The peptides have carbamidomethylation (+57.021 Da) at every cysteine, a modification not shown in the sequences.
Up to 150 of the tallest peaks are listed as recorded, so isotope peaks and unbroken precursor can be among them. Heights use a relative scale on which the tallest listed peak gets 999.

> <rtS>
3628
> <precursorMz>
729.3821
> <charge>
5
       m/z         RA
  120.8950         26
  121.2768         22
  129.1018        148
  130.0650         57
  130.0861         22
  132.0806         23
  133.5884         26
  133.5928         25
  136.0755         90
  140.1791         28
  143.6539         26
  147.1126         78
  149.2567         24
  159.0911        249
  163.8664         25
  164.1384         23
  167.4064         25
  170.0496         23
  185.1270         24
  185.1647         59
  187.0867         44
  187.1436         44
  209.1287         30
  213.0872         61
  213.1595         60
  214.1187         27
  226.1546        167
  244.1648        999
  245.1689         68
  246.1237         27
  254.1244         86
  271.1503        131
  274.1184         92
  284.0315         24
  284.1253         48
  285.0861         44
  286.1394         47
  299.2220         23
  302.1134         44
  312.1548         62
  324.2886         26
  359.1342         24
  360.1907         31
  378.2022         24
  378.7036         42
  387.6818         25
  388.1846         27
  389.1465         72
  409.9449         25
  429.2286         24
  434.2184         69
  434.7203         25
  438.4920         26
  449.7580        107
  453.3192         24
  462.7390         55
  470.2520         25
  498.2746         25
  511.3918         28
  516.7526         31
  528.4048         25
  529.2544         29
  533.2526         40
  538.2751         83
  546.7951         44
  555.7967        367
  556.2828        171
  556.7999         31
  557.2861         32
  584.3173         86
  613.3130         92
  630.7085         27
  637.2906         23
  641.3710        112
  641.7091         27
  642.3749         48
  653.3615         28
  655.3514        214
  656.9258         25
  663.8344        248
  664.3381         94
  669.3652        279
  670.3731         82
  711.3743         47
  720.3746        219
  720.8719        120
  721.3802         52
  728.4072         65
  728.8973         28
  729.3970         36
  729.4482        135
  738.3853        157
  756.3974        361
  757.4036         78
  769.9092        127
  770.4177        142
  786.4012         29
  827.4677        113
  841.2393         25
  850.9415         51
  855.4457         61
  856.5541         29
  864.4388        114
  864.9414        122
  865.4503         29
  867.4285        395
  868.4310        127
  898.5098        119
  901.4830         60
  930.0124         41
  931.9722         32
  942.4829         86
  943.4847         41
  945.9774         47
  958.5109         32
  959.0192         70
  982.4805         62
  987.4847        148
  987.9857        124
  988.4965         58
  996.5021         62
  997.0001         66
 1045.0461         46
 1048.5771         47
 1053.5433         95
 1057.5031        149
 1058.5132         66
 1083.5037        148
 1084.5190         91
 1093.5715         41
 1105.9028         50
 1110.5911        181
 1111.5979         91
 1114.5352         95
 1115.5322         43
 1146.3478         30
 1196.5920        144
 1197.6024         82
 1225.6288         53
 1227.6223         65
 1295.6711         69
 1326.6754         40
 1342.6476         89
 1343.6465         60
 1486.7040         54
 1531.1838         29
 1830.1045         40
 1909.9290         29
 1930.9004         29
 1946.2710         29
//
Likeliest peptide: NRPTSISWDGLDSGKLYTLVLTDPDAPSRKDPK, near certain, 99%
Chemical formula: C160H256N44O53
Monoisotopic mass: 3641.8689 Da
Mass error: +1.4 ppm
Observed mass: 3641.874 Da
Order taken from the database: N1-R2, P3-S5, S13-G14, K15-L16, P24-D25, P27-D31
Peak labels: 147.1126 = y1, 244.1648 = y2, 827.4677 = y7, 898.5098 = y8, 449.7580 = y8++, 1110.5911 = y10, 555.7967 = y10++, 1225.6288 = y11, 613.3130 = y11++, 1326.6754 = y12, 663.8344 = y12++, 720.3746 = y13++, 769.9092 = y14++, 958.5109 = y17++, 271.1503 = b2, 556.2828 = b5, 669.3652 = b6, 756.3974 = b7, 378.7036 = b7++, 942.4829 = b8, 1057.5031 = b9, 529.2544 = b9++, 1114.5352 = b10, 1227.6223 = b11, 1342.6476 = b12, 1486.7040 = b14, 864.4388 = b16++, 945.9774 = b17++, 996.5021 = b18++, 129.1018 = y1-H2O, 130.0861 = y1-NH3, 226.1546 = y2-H2O, 470.2520 = y4-NH3, 498.2746 = y9-H2O++, 1093.5715 = y10-NH3, 546.7951 = y10-H2O++, 711.3743 = y13-H2O++, 254.1244 = b2-NH3, 538.2751 = b5-H2O, 738.3853 = b7-H2O, 462.7390 = b8-H2O++, 855.4457 = b16-H2O++, 987.4847 = b18-H2O++, 641.3710 = a6, 728.4072 = a7, 185.1647 = internal LV-CO, 213.0872 = internal DP, 213.1595 = internal LV, 246.1237 = internal SW-CO, 274.1184 = internal SW, 284.1253 = internal PDA, 286.1394 = internal PTS, 302.1134 = internal WD, 359.1342 = internal WDG, 360.1907 = internal LYT-H2O, 378.2022 = internal LYT, 388.1846 = internal DSGK, 389.1465 = internal SWD, 584.3173 = internal PSRKD, 136.0755 = Imm-Y, 159.0911 = Imm-W, 245.1689 = y2 M+1, 557.2861 = b5 M+1, 642.3749 = a6 M+1, 664.3381 = y12++ M+1, 670.3731 = b6 M+1, 720.8719 = y13++ M+1, 721.3802 = y13++ M+2, 757.4036 = b7 M+1, 770.4177 = y14++ M+1, 864.9414 = b16++ M+1, 865.4503 = b16++ M+2, 943.4847 = b8 M+1, 959.0192 = y17++ M+1, 987.9857 = b18-H2O++ M+1, 997.0001 = b18++ M+1, 1058.5132 = b9 M+1, 1111.5979 = y10 M+1, 1115.5322 = b10 M+1, 1343.6465 = b12 M+1

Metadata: The biological material was derived from Homo sapiens. Proteolysis was carried out with trypsin. Fragment ions were generated by HCD.